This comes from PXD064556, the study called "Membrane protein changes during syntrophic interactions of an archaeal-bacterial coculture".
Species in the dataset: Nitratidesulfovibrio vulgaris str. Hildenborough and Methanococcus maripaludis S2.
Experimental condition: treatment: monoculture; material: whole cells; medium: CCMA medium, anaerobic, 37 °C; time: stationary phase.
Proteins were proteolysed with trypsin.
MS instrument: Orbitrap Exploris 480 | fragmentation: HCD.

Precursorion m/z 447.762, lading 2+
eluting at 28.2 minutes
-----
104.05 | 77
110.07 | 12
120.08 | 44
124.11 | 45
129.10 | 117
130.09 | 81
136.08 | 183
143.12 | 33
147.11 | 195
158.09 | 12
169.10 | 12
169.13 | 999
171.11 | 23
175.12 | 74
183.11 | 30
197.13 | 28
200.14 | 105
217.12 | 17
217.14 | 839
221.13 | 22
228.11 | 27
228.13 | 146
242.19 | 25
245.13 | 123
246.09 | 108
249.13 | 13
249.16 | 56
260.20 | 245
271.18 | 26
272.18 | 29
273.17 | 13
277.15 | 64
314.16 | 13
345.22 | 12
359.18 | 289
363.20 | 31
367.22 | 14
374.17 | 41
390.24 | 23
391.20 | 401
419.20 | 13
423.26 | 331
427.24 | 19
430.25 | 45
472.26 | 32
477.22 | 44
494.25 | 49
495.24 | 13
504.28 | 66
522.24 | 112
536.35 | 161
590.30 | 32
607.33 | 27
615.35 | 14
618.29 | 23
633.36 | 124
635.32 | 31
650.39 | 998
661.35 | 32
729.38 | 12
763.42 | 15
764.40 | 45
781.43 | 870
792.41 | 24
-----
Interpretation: LMNLYLK (moderate, 80%); LMNIYLK (very weak, 20%)
Mass alone cannot separate the I and L versions.
Measured neutral mass: 893.509 Da
Explained peaks (top candidate): M immonium (104.05), y1-H2O (129.10), y1-NH3 (130.09), Y immonium (136.08), y1 (147.11), int NL-CO (200.14), a2 (217.14), int NL (228.13), y2-H2O (242.19), b2 (245.13), int MN (246.09), int LY-CO (249.16), y2 (260.20), int LY (277.15), b3 (359.18), int LYL (390.24), int NLY (391.20), y3 (423.26), b4 (472.26), int NLYL (504.28), int MNLY (522.24), y4 (536.35), a5 (607.33), b5-NH3 (618.29), y5-NH3 (633.36), b5 (635.32), y5 (650.39), y6-NH3 (764.40), y6 (781.43)